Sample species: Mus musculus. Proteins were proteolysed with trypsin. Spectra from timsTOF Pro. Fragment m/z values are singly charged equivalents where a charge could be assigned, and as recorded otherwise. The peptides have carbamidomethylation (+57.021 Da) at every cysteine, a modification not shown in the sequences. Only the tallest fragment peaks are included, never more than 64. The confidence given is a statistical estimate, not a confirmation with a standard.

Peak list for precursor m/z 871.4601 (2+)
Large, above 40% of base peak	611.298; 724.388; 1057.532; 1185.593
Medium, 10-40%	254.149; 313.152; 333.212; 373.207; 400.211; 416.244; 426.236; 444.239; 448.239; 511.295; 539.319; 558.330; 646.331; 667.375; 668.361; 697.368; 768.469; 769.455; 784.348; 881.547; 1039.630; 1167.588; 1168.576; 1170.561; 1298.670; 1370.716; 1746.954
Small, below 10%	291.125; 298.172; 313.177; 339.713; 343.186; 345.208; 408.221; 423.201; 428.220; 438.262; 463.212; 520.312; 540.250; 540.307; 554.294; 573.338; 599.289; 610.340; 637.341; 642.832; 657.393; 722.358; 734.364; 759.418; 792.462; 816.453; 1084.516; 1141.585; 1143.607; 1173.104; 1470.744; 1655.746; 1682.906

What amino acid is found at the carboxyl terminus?
Lysine (K)

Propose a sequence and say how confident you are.
1) GTLTALQWFIYDSVK (0.99)

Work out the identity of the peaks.
254.149: b(3)-H2O | 333.212: y(3) | 373.207: b(4) | 426.236: b(5)-H2O | 444.239: b(5) | 448.239: y(4) | 539.319: b(6)-H2O | 611.298: y(5) | 667.375: b(7)-H2O | 668.361: b(7)-NH3 | 724.388: y(6) | 1057.532: y(8) | 1167.588: y(9)-H2O | 1168.576: y(9)-NH3 | 1185.593: y(9) | 1298.670: y(10) | 1470.744: y(12)

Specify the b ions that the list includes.
b4 and b5.

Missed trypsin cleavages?
No missed cleavages.

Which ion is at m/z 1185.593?
Peak at m/z 1185.593, assigned y(9): the last 9 residues (QWFIYDSVK), charge 1+.

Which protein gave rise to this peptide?
Solute carrier family 25 member 3 (Slc25a3, Q8VEM8), residues 318 to 332.